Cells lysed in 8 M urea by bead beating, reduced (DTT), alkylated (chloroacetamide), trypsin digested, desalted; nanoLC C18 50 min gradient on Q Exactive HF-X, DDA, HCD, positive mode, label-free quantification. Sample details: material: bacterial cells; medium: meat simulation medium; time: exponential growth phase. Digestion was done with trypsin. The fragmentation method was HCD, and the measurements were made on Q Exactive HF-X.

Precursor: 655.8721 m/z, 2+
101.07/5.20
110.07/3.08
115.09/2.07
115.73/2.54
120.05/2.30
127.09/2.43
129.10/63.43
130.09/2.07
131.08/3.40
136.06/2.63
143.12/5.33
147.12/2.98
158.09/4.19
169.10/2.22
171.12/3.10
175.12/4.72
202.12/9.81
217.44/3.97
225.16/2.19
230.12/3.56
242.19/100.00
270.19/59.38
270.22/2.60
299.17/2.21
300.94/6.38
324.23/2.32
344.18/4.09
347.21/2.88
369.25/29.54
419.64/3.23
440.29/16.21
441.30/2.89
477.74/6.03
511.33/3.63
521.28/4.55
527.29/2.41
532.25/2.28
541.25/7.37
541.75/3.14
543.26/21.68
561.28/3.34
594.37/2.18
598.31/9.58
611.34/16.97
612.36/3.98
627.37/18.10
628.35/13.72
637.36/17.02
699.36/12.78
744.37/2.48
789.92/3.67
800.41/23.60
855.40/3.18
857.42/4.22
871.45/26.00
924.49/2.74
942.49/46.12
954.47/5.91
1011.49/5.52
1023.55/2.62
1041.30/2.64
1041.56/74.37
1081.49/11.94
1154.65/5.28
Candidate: (cam)-VIVAATTGGHTAR - 80%
Peak annotations:
110.07  imm H
129.10  a1
143.12  internal VA-CO
158.09  y1-NH3
171.12  internal VA
175.12  y1
242.19  a2
270.19  b2
347.21  y3
369.25  b3
440.29  b4
511.33  b5
521.28  y11 2+
594.37  b6-H2O
598.31  y6
699.36  y7
800.41  y8
871.45  y9
924.49  y10-H2O
942.49  y10
1023.55  y11-H2O
1041.56  y11
1154.65  y12